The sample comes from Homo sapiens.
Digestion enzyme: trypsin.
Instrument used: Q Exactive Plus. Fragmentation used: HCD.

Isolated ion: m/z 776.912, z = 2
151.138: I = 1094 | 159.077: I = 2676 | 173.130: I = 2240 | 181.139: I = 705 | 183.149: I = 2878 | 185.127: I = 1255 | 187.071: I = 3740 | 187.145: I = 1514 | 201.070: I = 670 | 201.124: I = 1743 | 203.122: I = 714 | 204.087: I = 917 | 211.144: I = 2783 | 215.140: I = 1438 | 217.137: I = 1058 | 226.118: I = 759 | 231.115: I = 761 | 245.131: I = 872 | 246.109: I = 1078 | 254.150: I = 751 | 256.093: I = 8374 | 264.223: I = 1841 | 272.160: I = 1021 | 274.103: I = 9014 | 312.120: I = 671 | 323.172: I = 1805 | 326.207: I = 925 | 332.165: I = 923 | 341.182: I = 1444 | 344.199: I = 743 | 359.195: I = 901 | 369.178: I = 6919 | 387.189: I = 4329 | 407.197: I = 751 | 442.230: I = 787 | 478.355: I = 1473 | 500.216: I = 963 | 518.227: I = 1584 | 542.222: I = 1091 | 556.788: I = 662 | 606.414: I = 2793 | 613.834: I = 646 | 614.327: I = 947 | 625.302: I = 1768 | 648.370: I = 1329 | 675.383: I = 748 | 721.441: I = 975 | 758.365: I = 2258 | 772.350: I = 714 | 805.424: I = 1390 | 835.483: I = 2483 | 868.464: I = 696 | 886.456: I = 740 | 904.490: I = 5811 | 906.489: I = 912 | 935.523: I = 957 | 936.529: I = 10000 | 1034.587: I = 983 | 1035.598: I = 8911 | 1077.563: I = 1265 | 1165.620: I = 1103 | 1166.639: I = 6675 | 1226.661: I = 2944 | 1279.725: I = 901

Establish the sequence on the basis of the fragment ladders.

The precursor is at m/z 776.912, its charge is 2+, and its neutral mass is 1551.809 Da.

y fragments, read from the C-terminus, starting with one water and one proton (19.018):
y1 151.138: +132.120 = K(+4.03)
y2 264.223: +113.085 = L/I
y4 478.355: +214.132 = a gap that fits L/I + T (order open)
y? 606.414: +128.059 = a gap that fits Q, or A + G (order open)
y? 721.441: +115.027 = D
y? 835.483: +114.042 = N
y? 936.529: +101.046 = T
y? 1035.598: +99.069 = V
y? 1166.639: +131.041 = M
y? 1279.725: +113.086 = L/I
Beyond the last y ion, up to the whole peptide (MH+): 273.09 = a gap that fits S + W (order open)

Reading from the N-terminal end, the b series starts at a proton (1.007):
b? 187.071: +186.064 = a gap that fits W, or A + D, or E + G (order open)
b? 274.103: +87.032 = S
b? 387.189: +113.086 = L/I
b? 518.227: +131.038 = M

Putting the steps together: [gap 186.064]SLMVTND[gap 128.059][gap 214.132]LK(+4.03). This is not a full sequence. Read L as L or I.

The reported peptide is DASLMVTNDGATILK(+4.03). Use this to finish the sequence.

DA accounts for the 186.064 gap (calc. 186.064).
GA accounts for the 128.059 gap (calc. 128.059).
TI accounts for the 214.132 gap (calc. 214.132).
The peptide's calculated mass is 1551.812 Da.

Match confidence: 99%
Ion assignments:
y1 151.138
y2 264.223
y4 478.355
y6 606.414
y7 721.441
y8 835.483
y9 936.529
y10 1035.598
y11 1166.639
y12 1279.725
b2 187.071
b3 274.103
b4 387.189
b5 518.227
b3-H2O 256.093
b4-H2O 369.178
b5-H2O 500.216
a2 159.077
a3 246.109
a4 359.195
int SL-CO 173.130
int TI-CO 187.145
int SL 201.124
int MV-CO 203.122
int TI 215.140
int LM-CO 217.137
int MV 231.115
int LM 245.131
int ASL-H2O 254.150
int ASL 272.160
int SLM 332.165
int LMV 344.199